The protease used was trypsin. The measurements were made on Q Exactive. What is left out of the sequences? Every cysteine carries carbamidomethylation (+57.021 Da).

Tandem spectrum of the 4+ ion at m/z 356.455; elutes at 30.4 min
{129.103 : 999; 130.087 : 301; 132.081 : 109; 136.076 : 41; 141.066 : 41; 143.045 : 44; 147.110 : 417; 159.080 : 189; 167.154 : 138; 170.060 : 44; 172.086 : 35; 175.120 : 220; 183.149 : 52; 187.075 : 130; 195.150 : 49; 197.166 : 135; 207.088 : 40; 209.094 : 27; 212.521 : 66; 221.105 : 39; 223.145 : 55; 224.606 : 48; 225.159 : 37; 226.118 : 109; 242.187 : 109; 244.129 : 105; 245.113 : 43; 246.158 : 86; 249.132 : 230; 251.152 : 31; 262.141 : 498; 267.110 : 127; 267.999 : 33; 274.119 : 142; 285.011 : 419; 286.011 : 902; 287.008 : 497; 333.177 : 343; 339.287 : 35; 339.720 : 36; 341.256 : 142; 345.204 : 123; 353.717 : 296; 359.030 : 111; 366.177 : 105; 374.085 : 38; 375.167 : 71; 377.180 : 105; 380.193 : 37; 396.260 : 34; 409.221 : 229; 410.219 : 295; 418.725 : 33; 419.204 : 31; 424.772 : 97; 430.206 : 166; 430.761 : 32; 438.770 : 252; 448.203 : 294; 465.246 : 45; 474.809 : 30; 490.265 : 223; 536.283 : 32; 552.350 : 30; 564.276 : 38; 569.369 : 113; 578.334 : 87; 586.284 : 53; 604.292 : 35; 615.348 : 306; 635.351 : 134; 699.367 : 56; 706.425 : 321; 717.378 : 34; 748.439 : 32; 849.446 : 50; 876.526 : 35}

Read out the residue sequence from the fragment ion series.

The 4+ precursor ion, m/z 356.455, has neutral mass 1421.791 Da.

y ladder from the C-terminus, baseline water + proton = 19.018:
y1 147.110: +128.092 = K
y2 262.141: +115.031 = D
y3 333.177: +71.036 = A
y4 448.203: +115.026 = D
y? 604.292: +156.089 = a gap that could be R, or G + V
y? 717.378: +113.086 = L/I
MH+ exceeds the last y ion by 705.42, corresponding to a gap of unknown composition

Start at 1.007 (a proton) and follow the b series from the N-terminus:
b2 242.187: +241.180 = a gap that could be K + L/I
b3 341.256: +99.069 = V
b5 569.369: +228.113 = a gap that could be D + L/I, or E + V, or M + P
b6 706.425: +137.056 = H
b8 876.526: +170.101 = a gap that could be A + V, or G + L/I

The complement of y 604.292 lies 57.01 from b 876.526: G
The complement of y 448.203 lies 99.08 from b 876.526: V

Result: [241.180]V[228.113]HLGVDADK, incomplete where a mass is shown. Leu and Ile weigh the same, so both are written L.

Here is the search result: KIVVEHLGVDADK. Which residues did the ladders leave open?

- KI: calculated 241.179, observed 241.180
- VE: calculated 228.111, observed 228.113
Its calculated mass is 1421.788 Da, and the precursor gives 1421.791.

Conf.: 99%
Marked peaks: 129.103: y1-H2O; 130.087: y1-NH3; 147.110: y1; 224.606: y4++; 225.159: b2-NH3; 242.187: b2; 244.129: y2-H2O; 245.113: y2-NH3; 262.141: y2; 333.177: y3; 341.256: b3; 345.204: b6-NH3++; 353.717: b6++; 366.177: int(VEH); 380.193: int(EHL); 419.204: y8-NH3++; 438.770: b8++; 448.203: y4; 465.246: int(VVEH); 569.369: b5; 586.284: y6-H2O; 604.292: y6; 699.367: y7-H2O; 706.425: b6; 717.378: y7; 876.526: b8